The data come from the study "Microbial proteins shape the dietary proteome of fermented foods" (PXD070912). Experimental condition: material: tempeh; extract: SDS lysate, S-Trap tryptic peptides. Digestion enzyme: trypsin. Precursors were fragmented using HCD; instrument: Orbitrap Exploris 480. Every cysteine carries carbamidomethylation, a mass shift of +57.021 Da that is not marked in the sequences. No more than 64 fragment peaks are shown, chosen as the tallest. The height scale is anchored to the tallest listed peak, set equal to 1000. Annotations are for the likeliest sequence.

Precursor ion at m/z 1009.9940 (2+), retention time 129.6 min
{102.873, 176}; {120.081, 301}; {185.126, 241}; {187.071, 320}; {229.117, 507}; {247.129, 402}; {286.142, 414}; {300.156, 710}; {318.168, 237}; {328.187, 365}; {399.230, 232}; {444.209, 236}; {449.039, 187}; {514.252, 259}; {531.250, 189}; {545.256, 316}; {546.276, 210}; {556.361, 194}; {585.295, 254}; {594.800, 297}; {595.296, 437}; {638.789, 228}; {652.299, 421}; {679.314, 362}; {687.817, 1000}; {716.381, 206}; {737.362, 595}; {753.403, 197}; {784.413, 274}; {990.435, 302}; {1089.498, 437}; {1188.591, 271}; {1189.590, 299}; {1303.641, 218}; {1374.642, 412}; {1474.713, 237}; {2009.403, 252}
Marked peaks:
- 247.129: y2+ +LD
- 318.168: y3+ +A
- 546.276: y5+ +ID
- 716.381: y7+ +AV
- 229.117: b2+ +DL
- 286.142: b3+ +G
- 444.209: b5+ +GT
- 531.250: b6+ +S
- 990.435: b10+
- 1089.498: b11+ +V
- 1188.591: b12+ +V
- 1374.642: b14+ +DA
- 300.156: y3-H2O+
- 328.187: EVV internal
- 1189.590: b12+ iso1
Call: DLGGTSTTQEVVDAVIDALD
Assignment confidence: confident, 99%
Mods: none
Molecular formula: C84H139N21O36
Precursor error: +2.1 ppm
Bonds covered: 12 of 19
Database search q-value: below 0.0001
Observed mass: 2017.973 Da
Order taken from the database: D1-L2, G4-T5, T7-E10, I16-D17, L19-D20